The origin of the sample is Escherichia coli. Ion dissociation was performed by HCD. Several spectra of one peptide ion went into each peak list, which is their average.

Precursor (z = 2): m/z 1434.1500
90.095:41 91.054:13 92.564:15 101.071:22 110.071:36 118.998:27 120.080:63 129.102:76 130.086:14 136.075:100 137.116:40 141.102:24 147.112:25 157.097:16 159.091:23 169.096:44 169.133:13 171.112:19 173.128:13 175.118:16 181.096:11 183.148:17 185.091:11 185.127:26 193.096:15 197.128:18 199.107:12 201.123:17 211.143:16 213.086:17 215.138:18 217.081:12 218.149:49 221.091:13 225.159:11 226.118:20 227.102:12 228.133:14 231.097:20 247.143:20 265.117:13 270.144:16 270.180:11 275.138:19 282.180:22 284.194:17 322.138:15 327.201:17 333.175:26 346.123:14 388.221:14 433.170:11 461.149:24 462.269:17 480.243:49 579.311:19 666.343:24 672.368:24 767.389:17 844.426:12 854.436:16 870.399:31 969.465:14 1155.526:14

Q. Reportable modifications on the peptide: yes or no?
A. No, none to report.

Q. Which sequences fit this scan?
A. {"GVLGYTEDDVVSTDFNGEVCTSVFDAK": "99%"}

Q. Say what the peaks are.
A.
immonium Y: 136.075
a2: 129.102
immonium F: 120.080
y4: 480.243
y2: 218.149
y8: 870.399
y3: 333.175
y1: 147.112
internal-TEDD: 461.149
y6: 666.343
internal-TE: 231.097
internal-VF: 247.143
internal-LG: 171.112
y5: 579.311
y2-NH3: 201.123
y7: 767.389
internal-TE-H2O: 213.086
b4: 327.201
b2: 157.097
internal-GYT: 322.138
internal-GY-CO: 193.096
y11: 1155.526
y9: 969.465
y1-NH3: 130.086
internal-TED: 346.123
internal-GY: 221.091
internal-YT: 265.117
internal-TD: 217.081
internal-EVCT: 433.170
b3: 270.180

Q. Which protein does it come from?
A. Glyceraldehyde-3-phosphate dehydrogenase A (gapA, P0A9B2), residues 270 to 296.

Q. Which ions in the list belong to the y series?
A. y1, y2, y3, y4, y5, y6, y7, y8, y9 and y11.

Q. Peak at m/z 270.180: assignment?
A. What appears at m/z 270.180 is b3, namely the first 3 residues (GVL), charge 1+.

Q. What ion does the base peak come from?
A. Peak m/z 136.075 -> immonium Y: the immonium ion of tyrosine.